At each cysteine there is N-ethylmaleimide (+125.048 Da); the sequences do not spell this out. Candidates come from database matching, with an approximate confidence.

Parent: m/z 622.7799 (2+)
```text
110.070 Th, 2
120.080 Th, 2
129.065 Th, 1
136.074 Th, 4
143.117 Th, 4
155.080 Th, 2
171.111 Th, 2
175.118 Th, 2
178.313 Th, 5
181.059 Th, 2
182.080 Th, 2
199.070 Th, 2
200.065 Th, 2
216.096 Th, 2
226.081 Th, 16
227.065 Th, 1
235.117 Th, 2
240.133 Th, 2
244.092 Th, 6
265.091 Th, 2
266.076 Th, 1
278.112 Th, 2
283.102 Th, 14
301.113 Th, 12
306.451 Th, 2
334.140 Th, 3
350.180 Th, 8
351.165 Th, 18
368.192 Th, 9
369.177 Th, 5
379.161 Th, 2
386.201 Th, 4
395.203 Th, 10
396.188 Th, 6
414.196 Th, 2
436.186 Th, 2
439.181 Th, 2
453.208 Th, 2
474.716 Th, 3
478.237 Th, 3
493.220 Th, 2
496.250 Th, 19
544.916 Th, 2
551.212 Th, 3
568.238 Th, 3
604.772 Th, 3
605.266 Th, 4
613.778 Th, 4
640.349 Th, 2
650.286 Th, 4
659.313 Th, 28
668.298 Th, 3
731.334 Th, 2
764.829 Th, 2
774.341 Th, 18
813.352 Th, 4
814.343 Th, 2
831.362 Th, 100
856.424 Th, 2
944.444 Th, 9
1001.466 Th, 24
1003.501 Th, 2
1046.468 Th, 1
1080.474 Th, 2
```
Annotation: [(182.080, "y1 +Y"), (395.203, "y3 +GR"), (496.250, "y4 +T"), (659.313, "y5 +Y"), (774.341, "y6 +D"), (831.362, "y7 +G"), (944.444, "y8 +L"), (1001.466, "y9 +G"), (244.092, "b2 +EN"), (301.113, "b3 +G"), (414.196, "b4 +L"), (478.237, "y4-H2O"), (379.161, "y6-NH3²⁺"), (813.352, "y7-H2O"), (226.081, "b2-H2O"), (227.065, "b2-NH3"), (283.102, "b3-H2O"), (396.188, "b4-H2O"), (453.208, "b5-H2O"), (568.238, "b6-H2O"), (216.096, "a2"), (386.201, "a4"), (613.778, "p-H2O²⁺"), (143.117, "internal GL-CO"), (171.111, "internal GL"), (136.074, "imm Y")]
Sequence: ENGLGDYTGRY 99%
Mods: none | Formula: C53H77N15O20 | Monoisotopic mass: 1243.5469 Da | Explained intensity: 73% | Bond coverage: 8 of 10 | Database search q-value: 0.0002 | Observed mass: 1243.545 Da | Specificity: one end was not made by the enzyme | Order not shown by the fragments: E1-N2, G9-R10

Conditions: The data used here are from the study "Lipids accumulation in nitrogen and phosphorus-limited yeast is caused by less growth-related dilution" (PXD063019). The study covers Yarrowia lipolytica and Rhodotorula toruloides. The sample: strain: IFO0880; material: cells; method: label-free data-dependent acquisition, Orbitrap Fusion Lumos. Digestion protease: trypsin. Fragmentation by HCD.